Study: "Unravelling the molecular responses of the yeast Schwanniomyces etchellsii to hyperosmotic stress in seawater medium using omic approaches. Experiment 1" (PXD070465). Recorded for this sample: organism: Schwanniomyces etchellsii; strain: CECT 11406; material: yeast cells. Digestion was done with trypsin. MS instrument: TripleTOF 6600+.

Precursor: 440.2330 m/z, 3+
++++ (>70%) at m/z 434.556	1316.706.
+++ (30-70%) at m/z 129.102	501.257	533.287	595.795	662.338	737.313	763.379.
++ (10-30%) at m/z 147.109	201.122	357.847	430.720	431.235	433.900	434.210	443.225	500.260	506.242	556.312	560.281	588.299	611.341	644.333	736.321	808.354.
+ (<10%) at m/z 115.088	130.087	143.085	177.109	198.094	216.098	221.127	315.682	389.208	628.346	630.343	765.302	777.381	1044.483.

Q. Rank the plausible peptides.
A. KAGGELTEEEKK
Confidence: near certain, 99%
Alternative assignments: none close

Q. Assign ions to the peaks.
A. y4+ at 533.287, y5+ at 662.338, y6+ at 763.379, y10++ at 560.281, y11++ at 595.795, b5+ at 443.225, b6+ at 556.312, b10+ at 1044.483, y1-H2O+ at 129.102, y1-NH3+ at 130.087, y5-H2O+ at 644.333, prec-NH3+++ at 434.556

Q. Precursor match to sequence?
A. Expected m/z 440.2331; deviation -0.3 ppm.